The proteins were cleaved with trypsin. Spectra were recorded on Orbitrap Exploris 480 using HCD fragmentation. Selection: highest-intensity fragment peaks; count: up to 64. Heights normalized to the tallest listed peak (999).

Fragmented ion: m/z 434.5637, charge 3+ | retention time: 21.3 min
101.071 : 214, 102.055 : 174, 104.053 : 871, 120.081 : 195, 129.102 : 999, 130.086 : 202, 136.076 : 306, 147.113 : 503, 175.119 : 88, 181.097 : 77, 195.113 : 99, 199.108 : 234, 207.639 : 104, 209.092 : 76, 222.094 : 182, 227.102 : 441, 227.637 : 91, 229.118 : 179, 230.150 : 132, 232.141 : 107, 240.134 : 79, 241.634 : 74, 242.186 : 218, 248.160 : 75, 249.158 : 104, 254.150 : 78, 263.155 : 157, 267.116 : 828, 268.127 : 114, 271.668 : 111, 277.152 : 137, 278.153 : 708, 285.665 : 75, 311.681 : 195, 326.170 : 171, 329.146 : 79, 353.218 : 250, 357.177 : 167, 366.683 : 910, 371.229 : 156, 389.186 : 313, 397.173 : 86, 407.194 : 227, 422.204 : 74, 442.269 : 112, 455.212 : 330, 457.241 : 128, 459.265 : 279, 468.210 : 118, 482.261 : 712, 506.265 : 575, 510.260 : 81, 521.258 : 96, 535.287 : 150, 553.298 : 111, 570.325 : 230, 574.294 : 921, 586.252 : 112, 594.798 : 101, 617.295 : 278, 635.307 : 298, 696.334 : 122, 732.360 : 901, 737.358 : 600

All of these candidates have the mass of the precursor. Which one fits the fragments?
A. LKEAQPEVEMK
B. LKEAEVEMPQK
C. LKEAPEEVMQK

Answer: A
Matches among the b and y ions: 13 for A, 5 for B and 5 for C.

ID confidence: almost certain
What each peak is:
147.113 → y1
278.153 → y2
407.194 → y3
506.265 → y4
635.307 → y5
732.360 → y6
366.683 → y6 2+
594.798 → y10 2+
242.186 → b2
371.229 → b3
442.269 → b4
570.325 → b5
285.665 → b5 2+
129.102 → y1-H2O
130.086 → y1-NH3
389.186 → y3-H2O
617.295 → y5-H2O
422.204 → y7-NH3 2+
353.218 → b3-H2O
553.298 → b5-NH3
277.152 → b5-NH3 2+
199.108 → internal PE-CO
209.092 → internal PE-H2O
227.102 → internal PE
229.118 → internal EV
326.170 → internal PEV
329.146 → internal EAQ
455.212 → internal PEVE
457.241 → internal KEAQ
586.252 → internal PEVEM
101.071 → Q immonium
102.055 → E immonium
104.053 → M immonium